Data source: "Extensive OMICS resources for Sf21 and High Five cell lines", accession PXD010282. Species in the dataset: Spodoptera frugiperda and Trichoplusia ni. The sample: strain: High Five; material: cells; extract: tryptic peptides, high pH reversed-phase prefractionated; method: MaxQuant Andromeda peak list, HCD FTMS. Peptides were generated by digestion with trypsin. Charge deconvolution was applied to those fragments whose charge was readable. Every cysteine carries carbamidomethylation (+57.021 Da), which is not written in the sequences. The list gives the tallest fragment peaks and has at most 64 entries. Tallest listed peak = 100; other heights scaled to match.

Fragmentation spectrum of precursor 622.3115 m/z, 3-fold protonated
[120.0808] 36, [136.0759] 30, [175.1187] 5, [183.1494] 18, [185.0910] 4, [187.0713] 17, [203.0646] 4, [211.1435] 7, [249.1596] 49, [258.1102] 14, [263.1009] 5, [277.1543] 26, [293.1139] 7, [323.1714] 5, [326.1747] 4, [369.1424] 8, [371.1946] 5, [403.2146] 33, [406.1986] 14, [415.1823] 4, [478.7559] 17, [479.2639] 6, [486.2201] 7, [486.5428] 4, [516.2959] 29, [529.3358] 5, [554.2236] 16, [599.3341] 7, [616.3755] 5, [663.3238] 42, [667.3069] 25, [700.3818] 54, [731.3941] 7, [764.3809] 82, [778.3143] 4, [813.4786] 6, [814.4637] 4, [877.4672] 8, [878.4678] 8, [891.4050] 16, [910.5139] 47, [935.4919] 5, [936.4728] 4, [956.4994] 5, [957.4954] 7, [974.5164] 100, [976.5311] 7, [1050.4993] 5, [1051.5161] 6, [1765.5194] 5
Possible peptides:
  LYEAGELDPLTM[Oxidation]LPMR	0.99
Molecular formula: C82H133N19O26S2
Intensity explained: 78%
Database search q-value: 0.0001
Neutral mass: 1863.913 Da
Annotated peaks: y8 (974.5164), y6 (764.3809), y6-CH4SO (700.3818), a2 (249.1596), y8-CH4SO (910.5139), y5 (663.3238), y3 (403.2146), Y immonium (136.0759), y4 (516.2959), b2 (277.1543), int PL-CO (183.1494), y8-H2O²⁺ (478.7559), int GE (187.0713), b8 (891.4050), int EAG (258.1102), b3 (406.1986), y7 13C (878.4678), y7 (877.4672), y8-NH3 (957.4954), y5-CH4SO (599.3341), int YE (293.1139), int PL (211.1435), y8-H2O (956.4994), y1 (175.1187), int AGEL (371.1946), int GELD (415.1823)